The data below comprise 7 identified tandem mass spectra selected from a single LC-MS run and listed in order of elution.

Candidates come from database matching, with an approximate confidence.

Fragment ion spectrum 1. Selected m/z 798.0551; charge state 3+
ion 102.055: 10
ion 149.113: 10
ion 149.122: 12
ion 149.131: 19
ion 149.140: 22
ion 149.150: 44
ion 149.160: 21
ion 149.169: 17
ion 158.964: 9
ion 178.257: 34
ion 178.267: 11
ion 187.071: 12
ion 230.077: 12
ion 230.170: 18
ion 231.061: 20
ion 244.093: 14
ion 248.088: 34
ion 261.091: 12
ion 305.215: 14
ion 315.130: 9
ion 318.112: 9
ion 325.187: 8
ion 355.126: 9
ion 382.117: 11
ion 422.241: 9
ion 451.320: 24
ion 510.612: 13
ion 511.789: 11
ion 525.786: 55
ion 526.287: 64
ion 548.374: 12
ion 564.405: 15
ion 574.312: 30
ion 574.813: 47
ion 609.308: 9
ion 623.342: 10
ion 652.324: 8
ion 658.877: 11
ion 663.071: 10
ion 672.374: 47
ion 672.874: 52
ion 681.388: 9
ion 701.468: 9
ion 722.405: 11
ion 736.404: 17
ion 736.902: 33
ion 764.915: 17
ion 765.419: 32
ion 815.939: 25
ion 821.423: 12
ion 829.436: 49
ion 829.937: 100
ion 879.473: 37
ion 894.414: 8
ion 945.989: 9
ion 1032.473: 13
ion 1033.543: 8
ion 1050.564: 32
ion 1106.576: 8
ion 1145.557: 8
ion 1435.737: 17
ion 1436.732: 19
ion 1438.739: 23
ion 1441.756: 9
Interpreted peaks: 248.088 [y2] | 1050.564 [b6] | 525.786 [b6²⁺] | 574.312 [b7²⁺] | 672.374 [b9²⁺] | 736.404 [b10²⁺] | 764.915 [b11²⁺] | 829.436 [b12²⁺] | 230.077 [y2-H2O] | 231.061 [y2-NH3] | 1033.543 [b6-NH3] | 244.093 [internal-GAD] | 315.130 [internal-QGE] | 318.112 [internal-MEG] | 325.187 [internal-PVQ] | 422.241 [internal-PPVQ] | 102.055 [E immonium] | 305.215 [cleaved tag] | 526.287 [b6²⁺+i] | 672.874 [b9²⁺+i]
Candidate peptides:
* (tmtpro)-RPQYSNPPVQGEVMEGADN 90%
Monoisotopic mass: 2391.1450 Da; Precursor error: -0.6 ppm; Organism: Mus musculus

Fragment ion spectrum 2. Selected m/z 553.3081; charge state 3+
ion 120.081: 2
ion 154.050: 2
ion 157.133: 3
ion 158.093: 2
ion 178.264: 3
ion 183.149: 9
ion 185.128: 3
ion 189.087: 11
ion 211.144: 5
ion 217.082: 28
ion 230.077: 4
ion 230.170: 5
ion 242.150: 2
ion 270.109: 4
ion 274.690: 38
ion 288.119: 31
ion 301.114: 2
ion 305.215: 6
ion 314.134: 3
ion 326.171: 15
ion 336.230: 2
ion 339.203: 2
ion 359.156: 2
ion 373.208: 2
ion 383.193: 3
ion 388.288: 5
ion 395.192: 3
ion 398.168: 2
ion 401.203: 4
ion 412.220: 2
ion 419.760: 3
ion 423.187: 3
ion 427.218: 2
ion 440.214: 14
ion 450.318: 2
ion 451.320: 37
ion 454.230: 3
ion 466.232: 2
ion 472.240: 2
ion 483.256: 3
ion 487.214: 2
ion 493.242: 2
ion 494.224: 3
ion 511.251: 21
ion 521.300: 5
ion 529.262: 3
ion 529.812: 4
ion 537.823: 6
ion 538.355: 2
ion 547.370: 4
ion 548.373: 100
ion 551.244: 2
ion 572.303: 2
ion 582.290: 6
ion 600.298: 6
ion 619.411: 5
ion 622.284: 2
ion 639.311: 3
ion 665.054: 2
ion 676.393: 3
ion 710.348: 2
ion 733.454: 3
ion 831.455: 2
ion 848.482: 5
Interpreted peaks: 451.320 [y1] | 548.373 [y2] | 274.690 [y2²⁺] | 619.411 [y3] | 733.454 [y4] | 848.482 [y5] | 529.812 [y7²⁺] | 217.082 [b2] | 288.119 [b3] | 401.203 [b4] | 472.240 [b5] | 529.262 [b6] | 600.298 [b7] | 831.455 [y5-NH3] | 521.300 [y7-NH3²⁺] | 270.109 [b3-H2O] | 383.193 [b4-H2O] | 454.230 [b5-H2O] | 511.251 [b6-H2O] | 582.290 [b7-H2O] | 189.087 [a2] | 373.208 [a4] | 572.303 [a7] | 157.133 [internal-AL-CO] | 183.149 [internal-PL-CO] | 185.128 [internal-AL] | 211.144 [internal-PL] | 230.077 [internal-DN] | 242.150 [internal-LAG] | 301.114 [internal-DNA] | 326.171 [internal-PLD] | 339.203 [internal-GAPL] | 398.168 [internal-DNAP] | 440.214 [internal-PLDN] | 305.215 [cleaved tag]
Candidate peptides:
* SEALAGAPLDNAPK(tmtpro) 99%
Monoisotopic mass: 1656.9007 Da; Precursor error: +1.0 ppm; Organism: Mus musculus

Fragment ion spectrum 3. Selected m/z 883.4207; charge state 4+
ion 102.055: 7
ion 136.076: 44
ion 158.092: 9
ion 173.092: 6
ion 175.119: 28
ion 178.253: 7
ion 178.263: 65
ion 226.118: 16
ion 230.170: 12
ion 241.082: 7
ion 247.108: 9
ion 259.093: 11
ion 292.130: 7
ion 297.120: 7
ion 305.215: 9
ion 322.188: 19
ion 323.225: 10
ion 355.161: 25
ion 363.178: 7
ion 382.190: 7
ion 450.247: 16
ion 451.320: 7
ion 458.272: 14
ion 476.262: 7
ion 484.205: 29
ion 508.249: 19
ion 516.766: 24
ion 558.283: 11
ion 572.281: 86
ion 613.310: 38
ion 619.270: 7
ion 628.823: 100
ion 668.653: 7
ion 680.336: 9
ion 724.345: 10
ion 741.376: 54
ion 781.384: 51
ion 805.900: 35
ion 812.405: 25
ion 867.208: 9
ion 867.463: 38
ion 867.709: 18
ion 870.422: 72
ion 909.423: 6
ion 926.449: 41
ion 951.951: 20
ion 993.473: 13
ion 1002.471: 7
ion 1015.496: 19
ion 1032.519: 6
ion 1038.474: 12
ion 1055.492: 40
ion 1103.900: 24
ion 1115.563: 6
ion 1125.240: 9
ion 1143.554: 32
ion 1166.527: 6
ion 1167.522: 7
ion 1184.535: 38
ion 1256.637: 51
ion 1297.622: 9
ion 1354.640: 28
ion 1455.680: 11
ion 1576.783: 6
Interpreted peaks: 175.119 [y1] | 322.188 [y2] | 450.247 [y3] | 613.310 [y4] | 812.405 [y6] | 926.449 [y7] | 1055.492 [y8] | 1184.535 [y9] | 1297.622 [y10] | 1354.640 [y11] | 1455.680 [y12] | 680.336 [b3] | 781.384 [b4] | 1015.496 [b6] | 508.249 [b6²⁺] | 1143.554 [b7] | 572.281 [b7²⁺] | 1256.637 [b8] | 628.823 [b8²⁺] | 805.900 [b11²⁺] | 870.422 [b12²⁺] | 951.951 [b13²⁺] | 1002.471 [b14²⁺] | 158.092 [y1-NH3] | 724.345 [y5-NH3] | 909.423 [y7-NH3] | 1038.474 [y8-NH3] | 1166.527 [y9-H2O] | 993.473 [b14-H2O²⁺] | 1115.563 [a7] | 173.092 [internal-TA] | 226.118 [internal-PQ] | 241.082 [internal-EE-H2O] | 259.093 [internal-EE] | 292.130 [internal-QY] | 355.161 [internal-PQE] | 363.178 [internal-PHQ] | 476.262 [internal-PHQI] | 484.205 [internal-PQEE] | 102.055 [E immonium] | 136.076 [Y immonium] | 305.215 [cleaved tag] | 1167.522 [y9-H2O+i]
Candidate peptides:
* (tmtpro)-C(cam)NTTPHQIPQEEYTATGLEENAQYQFR selected as M+1 99%
Monoisotopic mass: 3528.6541 Da; Organism: Mus musculus

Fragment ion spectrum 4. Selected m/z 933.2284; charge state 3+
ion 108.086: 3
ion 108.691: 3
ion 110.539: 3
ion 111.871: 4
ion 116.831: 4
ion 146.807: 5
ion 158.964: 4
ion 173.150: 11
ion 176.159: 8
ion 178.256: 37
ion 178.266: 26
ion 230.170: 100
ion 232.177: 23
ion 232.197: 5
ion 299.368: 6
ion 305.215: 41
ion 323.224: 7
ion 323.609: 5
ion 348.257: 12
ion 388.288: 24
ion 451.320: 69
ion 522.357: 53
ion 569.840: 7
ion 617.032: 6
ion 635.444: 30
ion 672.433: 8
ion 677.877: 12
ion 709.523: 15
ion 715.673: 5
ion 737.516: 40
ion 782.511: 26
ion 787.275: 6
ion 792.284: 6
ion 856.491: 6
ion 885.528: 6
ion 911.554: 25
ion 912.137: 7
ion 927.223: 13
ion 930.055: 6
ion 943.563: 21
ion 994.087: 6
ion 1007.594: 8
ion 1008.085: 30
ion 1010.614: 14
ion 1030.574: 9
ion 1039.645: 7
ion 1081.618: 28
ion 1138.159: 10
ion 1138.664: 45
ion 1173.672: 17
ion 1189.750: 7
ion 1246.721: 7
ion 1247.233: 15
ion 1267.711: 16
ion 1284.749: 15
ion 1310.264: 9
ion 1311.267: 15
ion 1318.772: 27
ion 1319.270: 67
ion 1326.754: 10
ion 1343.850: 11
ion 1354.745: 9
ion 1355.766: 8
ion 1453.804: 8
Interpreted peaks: 451.320 [y1] | 522.357 [y2] | 635.444 [y3] | 782.511 [y4] | 911.554 [y5] | 1343.850 [y6] | 672.433 [y6²⁺] | 1030.574 [y13²⁺] | 737.516 [b1] | 1010.614 [b4] | 1138.664 [b5] | 569.840 [b5²⁺] | 1267.711 [b6] | 1354.745 [b7] | 677.877 [b7²⁺] | 1453.804 [b8] | 943.563 [b9²⁺] | 1008.085 [b10²⁺] | 1081.618 [b11²⁺] | 1138.159 [b12²⁺] | 1173.672 [b13²⁺] | 709.523 [a1] | 1326.754 [a7] | 927.223 [precursor-NH3³⁺] | 305.215 [cleaved tag]
Candidate peptides:
* (tmtpro)-K(tmtpro)GSEQESVK(tmtpro)EFLAK(tmtpro) selected as M+1 99%
Monoisotopic mass: 2795.6539 Da; Organism: Mus musculus

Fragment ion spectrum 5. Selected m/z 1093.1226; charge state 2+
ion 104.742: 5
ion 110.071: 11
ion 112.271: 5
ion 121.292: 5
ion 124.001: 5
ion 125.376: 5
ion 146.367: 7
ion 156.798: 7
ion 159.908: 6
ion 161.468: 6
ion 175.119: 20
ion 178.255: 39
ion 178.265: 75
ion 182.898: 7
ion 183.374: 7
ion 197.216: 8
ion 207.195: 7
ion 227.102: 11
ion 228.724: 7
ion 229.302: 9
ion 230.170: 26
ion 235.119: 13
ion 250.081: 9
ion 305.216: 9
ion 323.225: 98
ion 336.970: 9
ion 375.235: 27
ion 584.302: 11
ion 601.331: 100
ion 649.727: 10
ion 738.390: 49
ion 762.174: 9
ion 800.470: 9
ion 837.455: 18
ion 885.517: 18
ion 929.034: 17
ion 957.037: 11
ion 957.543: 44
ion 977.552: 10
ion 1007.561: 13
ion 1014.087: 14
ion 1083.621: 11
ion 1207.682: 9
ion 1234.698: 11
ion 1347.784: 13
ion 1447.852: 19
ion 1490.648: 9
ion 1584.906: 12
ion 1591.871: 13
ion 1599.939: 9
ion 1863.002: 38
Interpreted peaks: 175.119 [y1] | 375.235 [y3] | 601.331 [y5] | 738.390 [y6] | 837.455 [y7] | 1007.561 [y9] | 1207.682 [y11] | 977.552 [b8] | 1234.698 [b11] | 1347.784 [b12] | 584.302 [y5-NH3] | 1083.621 [precursor-H2O²⁺] | 110.071 [H immonium] | 305.216 [cleaved tag]
Candidate peptides:
* (tmtpro)-TGIGSGLSLSGIVHPELSR selected as M+1 90%
Monoisotopic mass: 2183.2235 Da; Organism: Mus musculus

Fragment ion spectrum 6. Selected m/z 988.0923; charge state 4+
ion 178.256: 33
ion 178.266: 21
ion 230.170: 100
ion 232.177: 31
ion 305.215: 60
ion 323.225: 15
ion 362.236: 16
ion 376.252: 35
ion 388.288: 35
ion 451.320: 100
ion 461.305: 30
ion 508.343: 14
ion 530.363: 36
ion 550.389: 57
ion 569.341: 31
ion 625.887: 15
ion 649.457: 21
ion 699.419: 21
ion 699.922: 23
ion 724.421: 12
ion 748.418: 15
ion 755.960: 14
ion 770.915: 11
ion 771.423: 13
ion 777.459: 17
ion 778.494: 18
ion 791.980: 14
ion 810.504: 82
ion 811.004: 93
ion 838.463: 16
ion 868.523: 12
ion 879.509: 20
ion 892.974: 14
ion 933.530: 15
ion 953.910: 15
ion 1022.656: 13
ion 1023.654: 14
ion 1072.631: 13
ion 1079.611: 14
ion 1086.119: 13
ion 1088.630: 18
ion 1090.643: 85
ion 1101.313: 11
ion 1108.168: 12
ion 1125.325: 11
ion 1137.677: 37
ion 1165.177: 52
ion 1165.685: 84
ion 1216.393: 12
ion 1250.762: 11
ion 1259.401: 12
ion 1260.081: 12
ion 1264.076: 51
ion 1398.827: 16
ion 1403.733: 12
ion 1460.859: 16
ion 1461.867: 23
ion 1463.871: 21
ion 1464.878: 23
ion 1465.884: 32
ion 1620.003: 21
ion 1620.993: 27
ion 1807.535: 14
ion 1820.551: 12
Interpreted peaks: 451.320 [y1] | 550.389 [y2] | 649.457 [y3] | 778.494 [y4] | 1090.643 [y7] | 1620.003 [y9] | 810.504 [y9²⁺] | 1463.871 [y18²⁺] | 362.236 [b1] | 1022.656 [b4] | 1137.677 [b5] | 569.341 [b5²⁺] | 1250.762 [b6] | 625.887 [b6²⁺] | 699.419 [b7²⁺] | 755.960 [b8²⁺] | 1165.177 [b13²⁺] | 1072.631 [y7-H2O] | 748.418 [internal-AK(tmtpro)ED] | 305.215 [cleaved tag] | 699.922 [b7²⁺+i] | 811.004 [y9²⁺+i] | 1023.654 [b4+i] | 1165.685 [b13²⁺+i] | 1620.993 [y9+i]
Candidate peptides:
* (tmtpro)-GLK(tmtpro)DDLFLAAK(tmtpro)EDPK(tmtpro)PSQEVVK(tmtpro) selected as M+1 99%
Monoisotopic mass: 3947.3414 Da; Organism: Mus musculus

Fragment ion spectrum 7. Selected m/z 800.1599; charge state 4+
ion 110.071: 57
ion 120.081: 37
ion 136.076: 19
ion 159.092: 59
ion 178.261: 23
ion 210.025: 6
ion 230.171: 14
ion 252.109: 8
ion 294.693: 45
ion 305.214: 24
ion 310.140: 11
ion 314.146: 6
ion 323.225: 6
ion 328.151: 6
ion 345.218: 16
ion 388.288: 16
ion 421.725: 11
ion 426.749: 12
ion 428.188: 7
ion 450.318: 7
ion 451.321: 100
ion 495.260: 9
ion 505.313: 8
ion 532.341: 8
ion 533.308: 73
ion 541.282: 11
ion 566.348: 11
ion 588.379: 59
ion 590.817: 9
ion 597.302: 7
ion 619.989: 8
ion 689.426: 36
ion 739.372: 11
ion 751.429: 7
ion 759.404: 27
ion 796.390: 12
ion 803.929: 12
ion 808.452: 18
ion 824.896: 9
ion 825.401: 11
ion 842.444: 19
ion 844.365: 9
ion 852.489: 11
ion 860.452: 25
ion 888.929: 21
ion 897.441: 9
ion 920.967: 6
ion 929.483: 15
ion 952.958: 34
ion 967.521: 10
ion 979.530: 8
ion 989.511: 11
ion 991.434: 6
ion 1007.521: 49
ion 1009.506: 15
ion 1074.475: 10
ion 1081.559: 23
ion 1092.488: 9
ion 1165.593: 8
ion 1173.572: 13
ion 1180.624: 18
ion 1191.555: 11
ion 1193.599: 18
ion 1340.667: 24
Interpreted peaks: 451.321 [y1] | 588.379 [y2] | 294.693 [y2²⁺] | 689.426 [y3] | 345.218 [y3²⁺] | 852.489 [y4] | 426.749 [y4²⁺] | 967.521 [y5] | 1081.559 [y6] | 541.282 [y6²⁺] | 1180.624 [y7] | 590.817 [y7²⁺] | 803.929 [y11²⁺] | 929.483 [y13²⁺] | 619.989 [y13³⁺] | 533.308 [b2] | 759.404 [b4] | 860.452 [b5] | 1007.521 [b6] | 1193.599 [b7] | 1340.667 [b8] | 739.372 [b9²⁺] | 796.390 [b10²⁺] | 824.896 [b11²⁺] | 888.929 [b12²⁺] | 952.958 [b13²⁺] | 1009.506 [b14²⁺] | 1173.572 [b17²⁺] | 920.967 [y13-NH3²⁺] | 842.444 [b5-H2O] | 989.511 [b6-H2O] | 505.313 [a2] | 979.530 [a6] | 252.109 [internal-HN] | 310.140 [internal-PET-H2O] | 314.146 [internal-GQQ] | 328.151 [internal-PET] | 428.188 [internal-NGQQ] | 110.071 [H immonium] | 120.081 [F immonium] | 136.076 [Y immonium] | 159.092 [W immonium] | 305.214 [cleaved tag] | 825.401 [b11²⁺+i]
Candidate peptides:
* (tmtpro)-PMPETFWFHNGQQIVNDYTHK(tmtpro) 99%
Monoisotopic mass: 3196.6050 Da; Precursor error: +1.7 ppm; Organism: Mus musculus

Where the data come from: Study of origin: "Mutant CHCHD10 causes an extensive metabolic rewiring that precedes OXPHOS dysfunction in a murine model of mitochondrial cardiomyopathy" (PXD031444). Organism of origin: Mus musculus. Sample details: material: heart. Protease used: trypsin. The peptide ions were fragmented by HCD; the mass spectrometer was Orbitrap Fusion Lumos.